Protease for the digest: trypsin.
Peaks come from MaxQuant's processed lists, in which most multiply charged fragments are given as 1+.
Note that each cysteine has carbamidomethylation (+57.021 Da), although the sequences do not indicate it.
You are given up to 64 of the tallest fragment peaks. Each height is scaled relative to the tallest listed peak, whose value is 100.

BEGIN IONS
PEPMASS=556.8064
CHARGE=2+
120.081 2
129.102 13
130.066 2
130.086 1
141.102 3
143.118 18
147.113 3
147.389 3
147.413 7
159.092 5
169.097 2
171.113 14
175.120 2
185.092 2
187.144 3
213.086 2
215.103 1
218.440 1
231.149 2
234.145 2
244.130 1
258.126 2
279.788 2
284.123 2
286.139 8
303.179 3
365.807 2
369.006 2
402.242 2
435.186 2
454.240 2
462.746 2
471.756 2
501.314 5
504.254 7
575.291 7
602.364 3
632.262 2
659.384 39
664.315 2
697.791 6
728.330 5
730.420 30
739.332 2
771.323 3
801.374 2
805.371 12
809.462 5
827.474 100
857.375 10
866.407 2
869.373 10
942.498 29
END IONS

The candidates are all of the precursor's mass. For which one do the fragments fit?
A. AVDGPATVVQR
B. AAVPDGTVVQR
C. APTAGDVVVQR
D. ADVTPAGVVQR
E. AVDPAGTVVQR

The answer is E.

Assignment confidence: very high, 99%
Fragment ions: y8 (827.474); y6 (659.384); y7 (730.420); y9 (942.498); a2 (143.118); b2 (171.113); b3 (286.139); y4 (501.314); y8-H2O (809.462); int. PA-CO (141.102); y5 (602.364); y2 (303.179); int. PA (169.097); int. DP (213.086); y3 (402.242); y1 (175.120); y9(2+) (471.756); int. DPA (284.123); y9-H2O(2+) (462.746); int. DP-CO (185.092); int. VD (215.103)